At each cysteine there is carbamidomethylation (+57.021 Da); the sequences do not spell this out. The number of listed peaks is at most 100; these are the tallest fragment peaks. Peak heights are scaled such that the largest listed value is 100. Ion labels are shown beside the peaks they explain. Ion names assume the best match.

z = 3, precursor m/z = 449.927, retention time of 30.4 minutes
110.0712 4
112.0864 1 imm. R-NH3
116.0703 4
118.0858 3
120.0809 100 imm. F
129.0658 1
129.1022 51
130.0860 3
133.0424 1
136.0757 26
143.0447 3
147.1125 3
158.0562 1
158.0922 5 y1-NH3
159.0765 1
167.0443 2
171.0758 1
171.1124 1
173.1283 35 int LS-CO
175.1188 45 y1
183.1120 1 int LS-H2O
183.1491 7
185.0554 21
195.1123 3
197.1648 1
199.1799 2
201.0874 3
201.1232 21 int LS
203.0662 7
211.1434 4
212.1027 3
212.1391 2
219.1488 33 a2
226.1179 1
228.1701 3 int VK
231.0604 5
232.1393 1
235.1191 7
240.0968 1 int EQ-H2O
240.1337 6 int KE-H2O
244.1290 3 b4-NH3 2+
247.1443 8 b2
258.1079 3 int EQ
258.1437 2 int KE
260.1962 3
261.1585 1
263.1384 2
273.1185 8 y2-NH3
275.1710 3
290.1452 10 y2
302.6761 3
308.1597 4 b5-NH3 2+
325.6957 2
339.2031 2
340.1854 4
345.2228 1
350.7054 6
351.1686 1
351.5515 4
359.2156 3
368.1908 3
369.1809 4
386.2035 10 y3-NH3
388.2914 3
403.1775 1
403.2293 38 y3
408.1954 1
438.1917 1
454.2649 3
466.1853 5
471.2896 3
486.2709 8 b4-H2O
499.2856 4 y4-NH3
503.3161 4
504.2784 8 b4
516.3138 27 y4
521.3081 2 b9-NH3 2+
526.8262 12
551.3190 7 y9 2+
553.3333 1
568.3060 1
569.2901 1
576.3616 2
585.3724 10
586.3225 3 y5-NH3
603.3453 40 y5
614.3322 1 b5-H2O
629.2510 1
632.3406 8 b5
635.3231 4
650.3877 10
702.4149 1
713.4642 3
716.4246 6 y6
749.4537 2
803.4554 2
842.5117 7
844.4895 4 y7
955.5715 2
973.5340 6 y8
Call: FVKEQLSLLDR
Confidence: near certain, 99%
Chemical formula: C61H102N16O18 | Calculated mass: 1346.7558 Da | Protein: Alpha-1-antichymotrypsin (SERPINA3, P01011) | Residues: 142-152 | Organism: Homo sapiens

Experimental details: Organism: Homo sapiens. Conditions of this sample: material: urine; clinical group: healthy; extract: protein fraction (ultrafiltration retentate, digested); fraction: fraction 6; method: LC-MS/MS, Q Exactive. The peptide ions were fragmented by HCD.